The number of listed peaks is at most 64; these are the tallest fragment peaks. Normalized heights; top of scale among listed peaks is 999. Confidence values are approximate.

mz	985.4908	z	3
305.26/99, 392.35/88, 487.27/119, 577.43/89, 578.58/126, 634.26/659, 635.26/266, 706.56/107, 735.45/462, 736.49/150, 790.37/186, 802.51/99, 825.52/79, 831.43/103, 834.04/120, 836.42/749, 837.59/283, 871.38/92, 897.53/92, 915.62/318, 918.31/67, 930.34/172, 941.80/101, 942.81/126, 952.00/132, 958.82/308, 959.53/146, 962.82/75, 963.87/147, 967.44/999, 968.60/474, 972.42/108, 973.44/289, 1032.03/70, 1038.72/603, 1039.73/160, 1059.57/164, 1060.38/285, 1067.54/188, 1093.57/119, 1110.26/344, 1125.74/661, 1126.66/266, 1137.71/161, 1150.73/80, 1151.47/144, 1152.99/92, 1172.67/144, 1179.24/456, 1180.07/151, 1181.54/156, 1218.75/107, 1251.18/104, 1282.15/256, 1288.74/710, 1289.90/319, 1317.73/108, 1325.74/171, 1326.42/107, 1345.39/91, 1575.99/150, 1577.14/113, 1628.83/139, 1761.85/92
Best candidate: no reliable match
Measured neutral mass: 2953.451 Da

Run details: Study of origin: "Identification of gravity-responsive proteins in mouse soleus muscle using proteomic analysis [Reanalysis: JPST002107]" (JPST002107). The sample analysed here came from Mus musculus. For digestion, trypsin was used. Acquisition: CID on LTQ Orbitrap Elite. Fragment tolerance: 0.5 m/z.